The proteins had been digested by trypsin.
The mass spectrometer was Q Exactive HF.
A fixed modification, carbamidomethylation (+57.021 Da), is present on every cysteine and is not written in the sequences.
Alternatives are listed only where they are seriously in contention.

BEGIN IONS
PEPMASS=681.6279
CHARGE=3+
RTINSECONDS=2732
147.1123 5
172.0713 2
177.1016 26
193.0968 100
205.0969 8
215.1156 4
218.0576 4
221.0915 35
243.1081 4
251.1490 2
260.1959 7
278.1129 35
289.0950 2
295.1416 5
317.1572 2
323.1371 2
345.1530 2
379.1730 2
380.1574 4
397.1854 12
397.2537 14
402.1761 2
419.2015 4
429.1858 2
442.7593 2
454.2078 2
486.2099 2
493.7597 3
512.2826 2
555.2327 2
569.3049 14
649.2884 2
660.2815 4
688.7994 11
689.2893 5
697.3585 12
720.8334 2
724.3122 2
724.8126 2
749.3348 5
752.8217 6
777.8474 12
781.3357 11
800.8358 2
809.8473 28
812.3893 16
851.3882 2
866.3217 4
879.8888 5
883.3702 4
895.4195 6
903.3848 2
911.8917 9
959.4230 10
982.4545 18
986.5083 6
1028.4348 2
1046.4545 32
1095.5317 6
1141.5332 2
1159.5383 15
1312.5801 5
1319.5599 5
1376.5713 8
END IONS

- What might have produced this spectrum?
  GYGFGGGAGCLSM(ox)DQGDHLK
Estimated confidence: high, 99%

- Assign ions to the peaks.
  193.0968 [a2]; 278.1129 [b3]; 221.0915 [b2]; 1046.4545 [y9]; 809.8473 [y16++]; 177.1016 [int(GF-CO)]; 982.4545 [y9-CH4SO]; 812.3893 [y7]; 1159.5383 [y10]; 397.2537 [y3]; 569.3049 [y5]; 697.3585 [y6]; 777.8474 [y16-CH4SO++]; 688.7994 [y12++]; 781.3357 [y15++]; 959.4230 [y8]; 911.8917 [y18++]; 1376.5713 [y12]; 205.0969 [int(GF)]; 260.1959 [y2]; 752.8217 [y14++]; 1095.5317 [y10-CH4SO]; 895.4195 [y8-CH4SO]; 1319.5599 [y11]; 147.1123 [y1]; 879.8888 [y18-CH4SO++]; 749.3348 [y15-CH4SO++]; 243.1081 [int(GGGA)]; 218.0576 [int(GC)]; 883.3702 [y17++]; 660.2815 [y11++]; 866.3217 [b10-H2O]; 251.1490 [int(HL)]; 800.8358 [y16-H2O++]; 172.0713 [int(GGG)]; 289.0950 [int(AGC)]; 903.3848 [y18-NH3++]; 1141.5332 [y10-H2O]; 724.3122 [b9]; 851.3882 [y17-CH4SO++]; 512.2826 [y4]; 1028.4348 [y9-H2O]; 402.1761 [int(AGCL)]

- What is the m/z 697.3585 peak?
  What appears at m/z 697.3585 is y6, namely the last 6 residues (QGDHLK), charge 1+.

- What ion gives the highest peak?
  The peak at m/z 193.0968 is a2: the first 2 residues (GY), charge 1+, minus CO.

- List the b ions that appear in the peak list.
  b2, b3 and b9.

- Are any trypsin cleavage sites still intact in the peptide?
  The peptide contains none.